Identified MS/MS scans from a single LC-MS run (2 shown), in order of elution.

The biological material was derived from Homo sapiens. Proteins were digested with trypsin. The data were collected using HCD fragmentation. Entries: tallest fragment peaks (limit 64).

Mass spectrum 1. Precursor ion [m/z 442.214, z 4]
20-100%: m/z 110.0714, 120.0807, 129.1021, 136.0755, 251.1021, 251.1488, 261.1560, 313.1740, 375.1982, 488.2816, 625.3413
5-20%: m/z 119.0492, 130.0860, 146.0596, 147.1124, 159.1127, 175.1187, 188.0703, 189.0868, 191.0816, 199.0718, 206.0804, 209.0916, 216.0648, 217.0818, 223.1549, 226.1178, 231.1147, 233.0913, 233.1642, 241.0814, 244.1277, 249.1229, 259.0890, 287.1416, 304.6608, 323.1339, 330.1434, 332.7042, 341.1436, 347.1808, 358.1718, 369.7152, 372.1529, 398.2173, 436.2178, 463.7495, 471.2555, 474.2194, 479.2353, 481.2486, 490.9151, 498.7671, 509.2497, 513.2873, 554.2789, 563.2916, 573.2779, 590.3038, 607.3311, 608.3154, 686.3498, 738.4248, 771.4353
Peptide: N[Deamidated]YKSEEEFIHINNK [90%]
Calculated monoisotopic mass: 1764.8319 Da
Intensity explained: 69%
Cleavages seen: 6 of 13
Annotated peaks:
- y1, 147.1124
- y2, 261.1560
- y3, 375.1982
- y4, 488.2816
- y5, 625.3413
- y5++, 313.1740
- y6, 738.4248
- y6++, 369.7152
- y1-H2O, 129.1021
- y1-NH3, 130.0860
- y2-NH3, 244.1277
- y3-NH3, 358.1718
- y4-NH3, 471.2555
- y5-NH3, 608.3154
- y5-NH3++, 304.6608
- y8-H2O++, 498.7671
- y9-H2O++, 563.2916
- a2, 251.1021
- SE-CO internal, 189.0868
- SE-H2O internal, 199.0718
- SE internal, 217.0818
- IH-CO internal, 223.1549
- IH internal, 251.1488
- FIH internal, 398.2173
- KSEE internal, 474.2194
- HINN internal, 479.2353
- immonium H, 110.0714
- immonium F, 120.0807
- immonium Y, 136.0755

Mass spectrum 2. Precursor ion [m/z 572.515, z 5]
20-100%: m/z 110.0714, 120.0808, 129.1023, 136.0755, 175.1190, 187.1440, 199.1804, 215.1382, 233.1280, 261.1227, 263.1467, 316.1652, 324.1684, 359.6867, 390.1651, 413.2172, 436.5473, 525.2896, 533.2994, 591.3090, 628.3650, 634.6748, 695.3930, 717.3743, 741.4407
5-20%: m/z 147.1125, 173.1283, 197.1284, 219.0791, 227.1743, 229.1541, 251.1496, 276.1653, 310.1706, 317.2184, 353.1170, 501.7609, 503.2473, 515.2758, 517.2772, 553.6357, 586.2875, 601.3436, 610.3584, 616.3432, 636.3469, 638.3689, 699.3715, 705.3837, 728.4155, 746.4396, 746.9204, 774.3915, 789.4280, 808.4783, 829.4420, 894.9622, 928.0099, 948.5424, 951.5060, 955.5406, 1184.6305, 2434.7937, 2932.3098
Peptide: [Acetyl]-FGAPPHAGGGIGLERVTMLFLGLHNVR [90%]
Calculated monoisotopic mass: 2857.5174 Da
Intensity explained: 26%
Cleavages seen: 7 of 26
Annotated peaks:
- y1, 175.1190
- y4, 525.2896
- y4++, 263.1467
- y5, 638.3689
- y6, 695.3930
- y7, 808.4783
- y8, 955.5406
- y16++, 928.0099
- immonium H, 110.0714
- immonium F, 120.0808